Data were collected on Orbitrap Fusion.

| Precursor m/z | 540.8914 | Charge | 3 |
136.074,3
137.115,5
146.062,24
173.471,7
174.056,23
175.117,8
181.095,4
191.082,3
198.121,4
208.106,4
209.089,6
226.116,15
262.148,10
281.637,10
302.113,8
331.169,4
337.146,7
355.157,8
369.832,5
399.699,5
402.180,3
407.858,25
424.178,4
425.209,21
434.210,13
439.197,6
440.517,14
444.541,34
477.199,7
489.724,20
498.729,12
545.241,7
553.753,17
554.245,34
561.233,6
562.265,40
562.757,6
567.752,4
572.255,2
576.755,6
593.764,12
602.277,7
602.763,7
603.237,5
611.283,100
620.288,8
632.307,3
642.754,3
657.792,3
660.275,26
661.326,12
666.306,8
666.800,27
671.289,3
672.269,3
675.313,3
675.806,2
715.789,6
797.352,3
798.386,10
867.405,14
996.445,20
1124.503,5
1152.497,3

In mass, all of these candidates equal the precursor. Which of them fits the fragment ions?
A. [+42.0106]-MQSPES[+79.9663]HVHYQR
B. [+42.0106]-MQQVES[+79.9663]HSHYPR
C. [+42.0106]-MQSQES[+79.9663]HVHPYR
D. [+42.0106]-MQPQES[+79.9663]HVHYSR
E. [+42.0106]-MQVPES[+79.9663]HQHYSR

Best fit: D

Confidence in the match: 99%
Peak labels:
136.074	Y immonium
146.062	a1
174.056	b1
175.117	y1
198.121	int QP-CO
226.116	int QP
262.148	y2
281.637	y4++
302.113	b2
331.169	y5++
337.146	int PQE-H2O
355.157	int PQE
399.699	y6++
425.209	y3
434.210	y7-H3PO4++
440.517	y10+++
498.729	y8-H3PO4++
545.241	y4-NH3
562.265	y4
562.757	y9-H3PO4++
603.237	y9-NH3++
611.283	y10-H3PO4++
660.275	y10++
675.313	y11-H3PO4++
675.806	y11-H3PO4++ isotope
715.789	y11-NH3++
798.386	y6
867.405	y7-H3PO4
996.445	y8-H3PO4
1124.503	y9-H3PO4